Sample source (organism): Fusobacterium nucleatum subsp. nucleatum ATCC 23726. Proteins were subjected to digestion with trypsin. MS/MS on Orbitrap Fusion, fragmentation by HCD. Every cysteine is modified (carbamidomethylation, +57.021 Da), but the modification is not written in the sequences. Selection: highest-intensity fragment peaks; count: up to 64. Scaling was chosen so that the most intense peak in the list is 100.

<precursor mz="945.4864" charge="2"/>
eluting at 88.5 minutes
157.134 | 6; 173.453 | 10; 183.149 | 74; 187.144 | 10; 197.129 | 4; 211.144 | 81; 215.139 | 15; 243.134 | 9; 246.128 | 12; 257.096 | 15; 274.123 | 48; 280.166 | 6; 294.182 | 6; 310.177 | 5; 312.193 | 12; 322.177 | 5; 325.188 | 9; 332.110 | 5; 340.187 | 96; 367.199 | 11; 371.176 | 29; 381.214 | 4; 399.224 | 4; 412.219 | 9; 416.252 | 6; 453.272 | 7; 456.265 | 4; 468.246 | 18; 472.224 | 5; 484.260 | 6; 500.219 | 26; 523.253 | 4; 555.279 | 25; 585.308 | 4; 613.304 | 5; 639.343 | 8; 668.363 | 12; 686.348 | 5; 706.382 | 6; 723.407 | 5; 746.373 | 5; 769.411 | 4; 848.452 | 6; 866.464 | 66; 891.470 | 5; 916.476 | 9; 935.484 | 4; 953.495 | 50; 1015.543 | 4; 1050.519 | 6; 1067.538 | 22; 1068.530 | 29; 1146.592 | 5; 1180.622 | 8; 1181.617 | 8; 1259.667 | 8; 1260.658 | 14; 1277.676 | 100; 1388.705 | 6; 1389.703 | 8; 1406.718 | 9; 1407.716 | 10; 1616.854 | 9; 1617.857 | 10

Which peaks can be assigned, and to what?
y2 at 310.177, y3 at 367.199, y4 at 468.246, y5 at 555.279, y6 at 668.363, y7 at 769.411, y8 at 866.464, y9 at 953.495, y10 at 1067.538, y11 at 1180.622, y12 at 1277.676, y12++ at 639.343, y13 at 1406.718, y15 at 1616.854, b2 at 274.123, b3 at 371.176, b4 at 484.260, b5 at 613.304, y8-H2O at 848.452, y9-H2O at 935.484, y10-NH3 at 1050.519, y12-H2O at 1259.667, y12-NH3 at 1260.658, y13-H2O at 1388.705, y13-NH3 at 1389.703, a2 at 246.128, a4 at 456.265, a5 at 585.308, internal-PL-CO at 183.149, internal-TL-CO at 187.144, internal-TL-H2O at 197.129, internal-PL at 211.144, internal-TL at 215.139, internal-LE at 243.134, internal-PTL-H2O at 294.182, internal-PTL at 312.193, internal-PLE-H2O at 322.177, internal-PLN at 325.188, internal-PLE at 340.187, internal-SPTL at 399.224, internal-PLNS at 412.219, internal-LEPL at 453.272, internal-CPLE at 500.219, y11 isotope at 1181.617, y13 isotope at 1407.716, y15 isotope at 1617.857

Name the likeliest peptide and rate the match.
ICPLEPLNSPTLSTGYK [0.99]

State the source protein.
Pyridoxal-phosphate dependent protein (srpG2, D5RAF5), residues 205 to 221.